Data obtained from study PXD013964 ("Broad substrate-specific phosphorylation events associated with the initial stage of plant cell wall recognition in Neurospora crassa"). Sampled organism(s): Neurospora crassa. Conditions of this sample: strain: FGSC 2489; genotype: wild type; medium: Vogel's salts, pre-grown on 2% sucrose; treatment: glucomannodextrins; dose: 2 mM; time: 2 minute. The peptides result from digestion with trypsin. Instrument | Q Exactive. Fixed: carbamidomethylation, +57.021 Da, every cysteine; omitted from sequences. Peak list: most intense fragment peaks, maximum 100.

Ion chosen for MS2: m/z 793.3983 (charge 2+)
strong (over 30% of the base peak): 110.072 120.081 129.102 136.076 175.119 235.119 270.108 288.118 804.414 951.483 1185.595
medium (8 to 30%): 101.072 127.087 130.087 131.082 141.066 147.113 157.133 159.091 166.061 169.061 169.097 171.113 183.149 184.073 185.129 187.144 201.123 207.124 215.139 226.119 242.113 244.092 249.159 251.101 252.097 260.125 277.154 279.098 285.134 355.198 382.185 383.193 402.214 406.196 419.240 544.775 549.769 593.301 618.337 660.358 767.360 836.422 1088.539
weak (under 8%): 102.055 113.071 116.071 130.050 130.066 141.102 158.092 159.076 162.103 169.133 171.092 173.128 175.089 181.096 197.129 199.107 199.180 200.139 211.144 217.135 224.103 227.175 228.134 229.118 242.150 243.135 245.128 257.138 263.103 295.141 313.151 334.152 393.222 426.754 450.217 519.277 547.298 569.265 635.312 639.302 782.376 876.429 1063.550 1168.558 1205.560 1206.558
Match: (ac)-SGTIPHFWAQPFR
Estimated probability: 99%
Precursor mass error: -1.1 ppm
Cleavages seen: 10 of 12
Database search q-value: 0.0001
Protein match: NADH-ubiquinone oxidoreductase 9.5 kDa subunit (nuo9.5, P42117)
Location: 2-14
Residues the ladder does not order: G2-T3, P11-F12
Annotation: 101.07 = Q immonium | 102.06 = a1 | 110.07 = H immonium | 120.08 = F immonium | 130.05 = b1 | 158.09 = y1-NH3 | 159.08 = a2 | 159.09 = W immonium | 169.06 = b2-H2O | 175.12 = y1 | 183.15 = int(IP-CO) | 187.14 = int(TI-CO) | 197.13 = int(TI-H2O) | 207.12 = int(PH-CO) | 211.14 = int(IP) | 215.14 = int(TI) | 217.14 = int(PF-CO) | 226.12 = int(QP) | 235.12 = int(PH) | 245.13 = int(PF) | 257.14 = int(HF-CO) | 260.13 = a3 | 270.11 = b3-H2O | 285.13 = int(HF) | 288.12 = b3 | 334.15 = int(FW) | 382.19 = int(PHF) | 383.19 = b4-H2O | 402.21 = y3-NH3 | 419.24 = y3 | 544.78 = y8^2+ | 547.30 = y4 | 593.30 = y9^2+ | 618.34 = y5 | 635.31 = b6 | 639.30 = int(PHFWA) | 767.36 = int(PHFWAQ) | 782.38 = b7 | 804.41 = y6 | 951.48 = y7 | 1088.54 = y8 | 1168.56 = y9-NH3 | 1185.60 = y9